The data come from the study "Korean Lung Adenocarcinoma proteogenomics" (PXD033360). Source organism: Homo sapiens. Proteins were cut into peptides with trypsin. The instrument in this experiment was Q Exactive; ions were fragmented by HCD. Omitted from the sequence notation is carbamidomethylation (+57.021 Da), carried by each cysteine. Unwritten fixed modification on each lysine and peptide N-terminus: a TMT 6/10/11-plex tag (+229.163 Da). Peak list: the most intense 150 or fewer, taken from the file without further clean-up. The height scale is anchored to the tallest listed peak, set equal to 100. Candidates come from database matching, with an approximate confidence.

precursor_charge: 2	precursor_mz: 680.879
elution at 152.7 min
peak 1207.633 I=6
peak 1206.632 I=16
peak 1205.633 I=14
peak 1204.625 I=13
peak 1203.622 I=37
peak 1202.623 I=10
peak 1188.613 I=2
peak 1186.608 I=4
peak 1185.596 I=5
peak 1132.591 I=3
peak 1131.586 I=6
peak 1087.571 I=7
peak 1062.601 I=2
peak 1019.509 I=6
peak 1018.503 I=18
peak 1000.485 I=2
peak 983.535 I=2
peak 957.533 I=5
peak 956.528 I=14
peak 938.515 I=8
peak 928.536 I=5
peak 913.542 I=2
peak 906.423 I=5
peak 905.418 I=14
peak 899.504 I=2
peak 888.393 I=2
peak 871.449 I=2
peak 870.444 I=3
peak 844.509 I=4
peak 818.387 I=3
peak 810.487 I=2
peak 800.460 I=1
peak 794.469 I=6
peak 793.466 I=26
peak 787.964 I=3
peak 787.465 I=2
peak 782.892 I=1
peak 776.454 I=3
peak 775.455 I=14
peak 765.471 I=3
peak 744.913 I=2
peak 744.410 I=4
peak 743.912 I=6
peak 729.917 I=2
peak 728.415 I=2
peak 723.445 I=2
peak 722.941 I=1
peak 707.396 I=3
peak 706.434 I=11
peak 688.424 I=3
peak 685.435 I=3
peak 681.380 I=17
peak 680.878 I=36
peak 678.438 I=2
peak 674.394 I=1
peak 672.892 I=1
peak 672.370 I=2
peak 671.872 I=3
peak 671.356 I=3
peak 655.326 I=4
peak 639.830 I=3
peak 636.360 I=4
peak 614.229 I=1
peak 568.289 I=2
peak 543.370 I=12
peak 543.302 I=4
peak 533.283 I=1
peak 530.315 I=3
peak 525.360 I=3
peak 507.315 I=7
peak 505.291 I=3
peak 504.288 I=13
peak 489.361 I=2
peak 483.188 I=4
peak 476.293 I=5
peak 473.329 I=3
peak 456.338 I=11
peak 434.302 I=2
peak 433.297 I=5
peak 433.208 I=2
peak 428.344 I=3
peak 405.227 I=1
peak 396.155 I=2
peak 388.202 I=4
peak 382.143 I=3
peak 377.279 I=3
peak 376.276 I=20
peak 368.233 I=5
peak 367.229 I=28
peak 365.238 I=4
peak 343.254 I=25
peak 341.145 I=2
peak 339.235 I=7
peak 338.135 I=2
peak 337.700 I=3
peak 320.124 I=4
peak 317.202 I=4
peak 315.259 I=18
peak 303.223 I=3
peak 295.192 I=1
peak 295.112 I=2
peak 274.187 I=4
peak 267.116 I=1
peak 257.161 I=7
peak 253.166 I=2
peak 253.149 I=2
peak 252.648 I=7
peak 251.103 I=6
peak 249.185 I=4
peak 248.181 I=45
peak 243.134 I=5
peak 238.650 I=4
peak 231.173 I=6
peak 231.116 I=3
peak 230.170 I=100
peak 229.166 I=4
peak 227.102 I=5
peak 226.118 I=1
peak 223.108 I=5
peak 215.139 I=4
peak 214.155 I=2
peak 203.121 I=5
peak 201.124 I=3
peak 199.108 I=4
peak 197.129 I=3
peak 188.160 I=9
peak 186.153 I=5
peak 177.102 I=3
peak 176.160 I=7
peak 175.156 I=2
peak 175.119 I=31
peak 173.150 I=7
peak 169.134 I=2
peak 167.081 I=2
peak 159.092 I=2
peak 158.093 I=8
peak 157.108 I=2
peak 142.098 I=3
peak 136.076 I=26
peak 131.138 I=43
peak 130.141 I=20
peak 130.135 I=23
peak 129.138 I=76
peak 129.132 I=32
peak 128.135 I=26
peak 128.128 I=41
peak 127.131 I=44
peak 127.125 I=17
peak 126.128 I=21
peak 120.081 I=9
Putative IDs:
1. LISYSYMVR (high)
Calculated mass: 1359.7423 Da
Explained intensity: 63%
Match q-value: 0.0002
Residues the ladder does not order: none
Annotated peaks:
- y1, 175.119
- y2, 274.187
- y3, 405.227
- y4, 568.289
- y5, 655.326
- y6, 818.387
- y7, 905.418
- y8, 1018.503
- b1, 343.254
- b2, 456.338
- b3, 543.370
- b4, 706.434
- b5, 793.466
- b6, 956.528
- b7, 1087.571
- y1-H2O, 157.108
- y1-NH3, 158.093
- y2-NH3, 257.161
- y3-NH3, 388.202
- y7-NH3, 888.393
- y8-H2O, 1000.485
- b3-H2O, 525.360
- b4-H2O, 688.424
- b5-H2O, 775.455
- b6-H2O, 938.515
- a1, 315.259
- a2, 428.344
- a4, 678.438
- a5, 765.471
- a6, 928.536
- prec-H2O 2+, 671.872
- prec 2+, 680.878
- int SYS-H2O, 320.124
- int SYS, 338.135
- int SYM, 382.143
- imm. Y, 136.076
- cleaved tag, 230.170
- tag reporter, 126.128
- tag reporter, 127.125
- tag reporter, 127.131
- tag reporter, 128.128
- tag reporter, 128.135
- tag reporter, 129.132
- tag reporter, 129.138
- tag reporter, 130.135
- tag reporter, 130.141
- tag reporter, 131.138
- cleaved tag M+1, 231.173
- prec-H2O 2+ M+1, 672.370
- prec 2+ M+1, 681.380
- b5-H2O M+1, 776.454
- b5 M+1, 794.469
- y7 M+1, 906.423
- b6 M+1, 957.533
- y8 M+1, 1019.509
Apparently also in the isolation window: SPEQQETVLDGNLIIR (3+, m/z 681.04): b4 671.356, y6 685.435, y7 800.460, y8 913.542